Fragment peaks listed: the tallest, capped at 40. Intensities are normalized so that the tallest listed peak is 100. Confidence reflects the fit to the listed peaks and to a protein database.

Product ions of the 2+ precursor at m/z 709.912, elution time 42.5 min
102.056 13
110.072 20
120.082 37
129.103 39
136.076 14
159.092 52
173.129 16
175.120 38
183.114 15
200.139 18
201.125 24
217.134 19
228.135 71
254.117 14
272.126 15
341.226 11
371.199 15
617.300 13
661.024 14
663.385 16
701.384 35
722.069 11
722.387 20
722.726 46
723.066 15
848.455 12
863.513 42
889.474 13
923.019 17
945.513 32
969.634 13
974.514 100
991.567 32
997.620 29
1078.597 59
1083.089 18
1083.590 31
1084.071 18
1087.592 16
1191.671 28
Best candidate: INLSQSLFELVR (confidence 0.99)
Molecular formula: C64H107N17O19; Calculated monoisotopic mass: 1417.7929 Da; Share of listed intensity explained: 43%; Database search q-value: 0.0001; Protein match: DUF445 domain-containing protein (DEACI_1046, A0A8S0VW58); Taxon: Acididesulfobacillus acetoxydans; Stretches of unproven order: I1-N2, S6-L7, F8-V11
Assignments: imm(E) 102.056 | imm(F) 120.082 | internal LS-CO 173.129 | y1 175.120 | internal LS-H2O 183.114 | a2 200.139 | internal LS 201.125 | b2 228.135 | b3 341.226 | y5 663.385 | p-NH3++ 701.384 | y7 863.513 | y8 991.567 | y9 1078.597 | y10 1191.671

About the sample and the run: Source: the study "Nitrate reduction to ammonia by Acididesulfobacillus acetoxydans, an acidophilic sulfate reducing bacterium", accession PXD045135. The biological source of the sample is Acididesulfobacillus acetoxydans. Sample conditions: strain: DSM 29876; material: cells; medium: anoxic basal medium with glycerol and yeast extract; time: mid-exponential phase; treatment: nitrate as electron acceptor (20 mM nitrate). Protein digestion was performed with trypsin. These are HCD spectra acquired on Orbitrap Exploris 480.